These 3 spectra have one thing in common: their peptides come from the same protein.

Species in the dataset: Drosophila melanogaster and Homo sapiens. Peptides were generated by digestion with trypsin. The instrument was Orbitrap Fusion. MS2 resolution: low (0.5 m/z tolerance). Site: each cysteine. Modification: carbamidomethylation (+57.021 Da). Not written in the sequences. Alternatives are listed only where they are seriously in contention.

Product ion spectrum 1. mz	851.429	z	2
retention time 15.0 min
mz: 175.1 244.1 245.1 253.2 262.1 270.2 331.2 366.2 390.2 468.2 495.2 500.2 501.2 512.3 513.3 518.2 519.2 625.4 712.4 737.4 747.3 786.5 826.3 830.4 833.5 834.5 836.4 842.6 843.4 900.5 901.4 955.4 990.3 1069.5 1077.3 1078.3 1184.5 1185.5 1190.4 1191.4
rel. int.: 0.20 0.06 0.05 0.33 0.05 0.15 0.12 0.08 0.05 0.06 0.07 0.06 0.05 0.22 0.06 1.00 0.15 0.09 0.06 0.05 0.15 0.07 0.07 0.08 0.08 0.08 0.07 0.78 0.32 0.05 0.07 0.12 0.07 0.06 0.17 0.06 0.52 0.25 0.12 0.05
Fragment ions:
175.1: y1
262.1: y2
390.2: y3
518.2: y4
747.3: y6
990.3: y8
1077.3: y9
1190.4: y10
270.2: b2
512.3: b4
625.4: b5
712.4: b6
826.3: b7
955.4: b8
1069.5: b9
1184.5: b10
244.1: y2-H2O
500.2: y4-H2O
253.2: b2-NH3
366.2: b3-NH3
495.2: b4-NH3
842.6: p-H2O++
843.4: p-NH3++
513.3: b4 M+1
519.2: y4 M+1
1078.3: y9 M+1
1185.5: b10 M+1
1191.4: y10 M+1
Call: IRIELSNENDQQSR
Assignment confidence: high
Lower-ranked matches: none

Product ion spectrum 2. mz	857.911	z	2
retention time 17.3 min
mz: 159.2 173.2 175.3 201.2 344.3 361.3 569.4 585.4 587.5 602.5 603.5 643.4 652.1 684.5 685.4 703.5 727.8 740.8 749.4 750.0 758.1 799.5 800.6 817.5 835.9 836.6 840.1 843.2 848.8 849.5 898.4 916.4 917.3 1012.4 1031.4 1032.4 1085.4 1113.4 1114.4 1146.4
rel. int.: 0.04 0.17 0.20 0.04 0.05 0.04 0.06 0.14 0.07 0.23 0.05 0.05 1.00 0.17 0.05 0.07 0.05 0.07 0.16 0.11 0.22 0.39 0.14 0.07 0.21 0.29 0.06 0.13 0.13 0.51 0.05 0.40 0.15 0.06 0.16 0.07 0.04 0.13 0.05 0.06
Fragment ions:
175.3: y1
361.3: y2
602.5: y5
703.5: y6
817.5: y7
916.4: y8
1031.4: y9
652.1: y11++
758.1: y13++
201.2: b2
569.4: b5
684.5: b6
799.5: b7
344.3: y2-NH3
585.4: y5-NH3
173.2: a2
848.8: p-H2O++
159.2: W immonium
603.5: y5 M+1
800.6: b7 M+1
917.3: y8 M+1
1032.4: y9 M+1
Call: SLPDRDDVNTPGSWR
Assignment confidence: high
Lower-ranked matches: none

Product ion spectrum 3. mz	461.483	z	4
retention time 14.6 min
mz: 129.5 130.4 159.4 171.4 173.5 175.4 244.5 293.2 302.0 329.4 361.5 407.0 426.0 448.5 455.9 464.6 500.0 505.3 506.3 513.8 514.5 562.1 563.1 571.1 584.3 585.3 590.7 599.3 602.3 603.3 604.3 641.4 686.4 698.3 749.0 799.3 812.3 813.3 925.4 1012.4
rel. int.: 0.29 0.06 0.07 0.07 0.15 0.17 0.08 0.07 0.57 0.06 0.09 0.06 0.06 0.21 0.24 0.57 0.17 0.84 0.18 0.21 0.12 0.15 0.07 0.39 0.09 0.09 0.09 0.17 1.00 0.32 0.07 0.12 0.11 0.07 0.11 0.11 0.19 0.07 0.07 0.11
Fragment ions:
361.5: y2
448.5: y3
505.3: y4
602.3: y5
302.0: y5++
329.4: b3
812.3: b7
407.0: b7++
464.6: b8++
513.8: b9++
571.1: b10++
698.3: b13++
584.3: y5-H2O
585.3: y5-NH3
686.4: y6-NH3
799.3: y7-H2O
749.0: y13-H2O++
562.1: b10-H2O++
506.3: y4 M+1
603.3: y5 M+1
813.3: b7 M+1
Call: KSLPDRDDVNTPGSWR
Assignment confidence: high
Lower-ranked matches: none

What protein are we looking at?
Eukaryotic initiation factor 4B (eIF4B, Q7PLL3, Drosophila melanogaster).

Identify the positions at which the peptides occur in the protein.
IRIELSNENDQQSR (150-163), KSLPDRDDVNTPGSWR (211-226), SLPDRDDVNTPGSWR (212-226).

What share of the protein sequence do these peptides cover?
7% of the sequence (30 out of 459 residues).